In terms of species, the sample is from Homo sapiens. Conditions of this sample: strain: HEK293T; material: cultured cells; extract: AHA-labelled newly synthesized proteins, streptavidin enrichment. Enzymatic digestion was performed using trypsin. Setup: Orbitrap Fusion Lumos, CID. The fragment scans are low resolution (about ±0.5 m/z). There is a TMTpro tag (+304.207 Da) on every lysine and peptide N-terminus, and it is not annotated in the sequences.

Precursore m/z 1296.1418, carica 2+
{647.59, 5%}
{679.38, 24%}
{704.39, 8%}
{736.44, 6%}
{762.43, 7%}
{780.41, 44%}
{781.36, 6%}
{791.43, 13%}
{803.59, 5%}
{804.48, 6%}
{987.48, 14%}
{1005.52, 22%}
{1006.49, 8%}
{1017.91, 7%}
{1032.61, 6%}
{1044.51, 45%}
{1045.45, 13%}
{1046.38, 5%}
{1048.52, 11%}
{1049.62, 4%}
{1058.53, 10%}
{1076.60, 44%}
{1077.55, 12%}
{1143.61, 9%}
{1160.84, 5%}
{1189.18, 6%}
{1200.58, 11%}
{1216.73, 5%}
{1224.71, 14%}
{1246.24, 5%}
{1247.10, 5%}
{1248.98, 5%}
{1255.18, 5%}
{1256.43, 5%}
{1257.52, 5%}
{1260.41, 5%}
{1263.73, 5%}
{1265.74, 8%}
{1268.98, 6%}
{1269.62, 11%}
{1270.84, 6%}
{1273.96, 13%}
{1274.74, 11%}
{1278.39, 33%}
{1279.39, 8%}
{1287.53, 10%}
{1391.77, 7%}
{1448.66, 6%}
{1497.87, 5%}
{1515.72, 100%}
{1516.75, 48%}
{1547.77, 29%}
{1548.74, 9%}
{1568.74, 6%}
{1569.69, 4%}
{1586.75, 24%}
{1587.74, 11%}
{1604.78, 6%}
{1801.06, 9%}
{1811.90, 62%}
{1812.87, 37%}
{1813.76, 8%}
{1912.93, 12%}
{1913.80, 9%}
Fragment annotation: {"1515.72": "y(17)", "1811.90": "y(20)", "1516.75": "y(17) isotope", "1044.51": "y(12)", "780.41": "b(5)", "1076.60": "b(8)", "1812.87": "y(20) isotope", "1547.77": "b(13)", "1586.75": "y(18)", "679.38": "b(4)", "1005.52": "b(7)", "987.48": "y(11) or b(7)-H2O", "791.43": "y(9)", "1045.45": "y(12) isotope", "1912.93": "y(21)", "1077.55": "b(8) isotope", "1048.52": "a(8)", "1200.58": "y(14)", "1269.62": "y(15)-H2O", "1058.53": "b(8)-H2O", "1548.74": "b(13) isotope", "1801.06": "b(16)", "1913.80": "y(21) isotope", "1143.61": "y(13)", "704.39": "y(8)", "1006.49": "b(7) isotope", "1391.77": "b(11)", "762.43": "b(5)-H2O", "1604.78": "b(14)", "1568.74": "y(18)-H2O", "781.36": "b(5) isotope", "1448.66": "b(12)", "1497.87": "y(17)-H2O"}
Candidates:
- TGSETPQAPMSGVGPVSGGPGGFGR	near certain, 99%
Mods: only the fixed ones; Elemental formula: C104[13C]7H176N30[15N]2O37S; Theoretical neutral mass: 2590.2770 Da; Precursor mass error: -3.1 ppm; Explained intensity: 75%; Bond coverage: 10 of 24; Protein match: Paraspeckle component 1 (PSPC1, Q8WXF1); Protein positions: 483-507; Taxon: Homo sapiens; Neutral mass: 2590.269 Da; Residues the ladder does not order: T1-E4, P6-Q7, P9-S11, P15-V16, G18-R25